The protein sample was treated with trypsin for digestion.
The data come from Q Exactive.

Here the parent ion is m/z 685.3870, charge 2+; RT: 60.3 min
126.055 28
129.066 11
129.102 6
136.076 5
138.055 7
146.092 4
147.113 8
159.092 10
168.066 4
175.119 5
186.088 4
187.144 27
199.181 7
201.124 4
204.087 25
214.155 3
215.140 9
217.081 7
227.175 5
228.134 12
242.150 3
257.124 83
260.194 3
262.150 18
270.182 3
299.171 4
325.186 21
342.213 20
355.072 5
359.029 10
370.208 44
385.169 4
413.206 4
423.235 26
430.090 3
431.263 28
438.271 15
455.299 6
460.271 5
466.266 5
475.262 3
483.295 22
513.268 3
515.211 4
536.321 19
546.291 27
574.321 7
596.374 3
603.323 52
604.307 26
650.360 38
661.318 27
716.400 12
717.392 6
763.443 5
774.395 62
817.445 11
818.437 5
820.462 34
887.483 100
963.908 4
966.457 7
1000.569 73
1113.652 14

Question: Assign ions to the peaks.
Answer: y1 +K = 147.113, y2 +L = 260.194, y4 +GN = 431.263, y5 +D = 546.291, y6 +D = 661.318, y7 +L = 774.395, y8 +L = 887.483, y9 +I = 1000.569, y10 +I = 1113.652, b2 +AG = 129.066, b3 +Q = 257.124, b4 +I = 370.208, b5 +I = 483.295, b6 +L = 596.374, y1-H2O = 129.102, b5-NH3 = 466.266, a4 = 342.213, a5 = 455.299, internal-GQ = 186.088, internal-II-CO = 199.181, internal-QI-CO = 214.155, internal-II = 227.175, internal-NL = 228.134, internal-QI = 242.150, internal-GQI = 299.171

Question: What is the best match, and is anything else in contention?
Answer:
* AGQIILLDDGNLK - 0.99

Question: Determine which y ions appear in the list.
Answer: y1, y2, y4, y5, y6, y7, y8, y9 and y10.

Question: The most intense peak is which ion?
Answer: m/z 887.483 represents y8, namely the last 8 residues (LLDDGNLK), charge 1+.

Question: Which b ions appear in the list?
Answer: b2, b3, b4, b5 and b6.

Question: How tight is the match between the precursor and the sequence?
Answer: Compared with the calculated m/z (685.3879), the error amounts to -1.3 ppm.